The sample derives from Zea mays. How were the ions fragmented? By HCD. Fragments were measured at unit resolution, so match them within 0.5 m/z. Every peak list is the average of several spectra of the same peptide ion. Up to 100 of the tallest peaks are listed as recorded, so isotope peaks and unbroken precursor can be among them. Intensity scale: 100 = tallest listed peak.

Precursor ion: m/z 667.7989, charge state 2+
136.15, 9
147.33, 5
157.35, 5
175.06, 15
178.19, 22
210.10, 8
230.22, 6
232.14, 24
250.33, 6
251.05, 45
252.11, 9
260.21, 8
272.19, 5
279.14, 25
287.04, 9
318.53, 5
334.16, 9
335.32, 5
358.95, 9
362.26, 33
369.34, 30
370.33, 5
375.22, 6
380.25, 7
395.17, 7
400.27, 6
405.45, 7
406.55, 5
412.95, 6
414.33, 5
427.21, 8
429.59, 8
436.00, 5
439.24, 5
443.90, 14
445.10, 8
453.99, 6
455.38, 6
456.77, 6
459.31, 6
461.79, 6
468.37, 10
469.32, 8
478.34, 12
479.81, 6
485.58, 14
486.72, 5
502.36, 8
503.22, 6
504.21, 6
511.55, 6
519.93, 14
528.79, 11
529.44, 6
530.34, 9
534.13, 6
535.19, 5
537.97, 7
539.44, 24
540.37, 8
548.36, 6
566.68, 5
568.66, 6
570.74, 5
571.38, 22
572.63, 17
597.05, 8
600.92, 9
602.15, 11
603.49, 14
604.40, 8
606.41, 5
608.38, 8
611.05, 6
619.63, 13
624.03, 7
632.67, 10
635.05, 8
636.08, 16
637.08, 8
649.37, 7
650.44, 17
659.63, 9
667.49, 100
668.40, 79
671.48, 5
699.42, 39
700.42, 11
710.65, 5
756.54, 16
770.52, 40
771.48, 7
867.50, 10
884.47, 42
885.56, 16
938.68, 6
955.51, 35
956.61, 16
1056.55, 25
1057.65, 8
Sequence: DYTANAC[+57.0215]AVHGR - 0.99
PTMs: carbamidomethylation on C7; Chemical formula: C54H83N19O19S; Share of listed intensity explained: 40%; Backbone bonds with an ion: 10 of 11; Order not shown by the fragments: D1-Y2
Identified fragments:
- y1, 175.06
- y2, 232.14
- y3, 369.34
- y4, 468.37
- y5, 539.44
- y6, 699.42
- y7, 770.52
- y8, 884.47
- y9, 955.51
- y9 2+, 478.34
- y10, 1056.55
- y10 2+, 528.79
- b2, 279.14
- b3, 380.25
- b3-H2O, 362.26
- a2, 251.05
- b8 or y8-NH3, 867.50
- immonium Y, 136.15
- y3 13C, 370.33
- y5 13C, 540.37
- y6 13C, 700.42
- y7 13C, 771.48
- y8 13C, 885.56
- y9 13C, 956.61
- y10 13C, 1057.65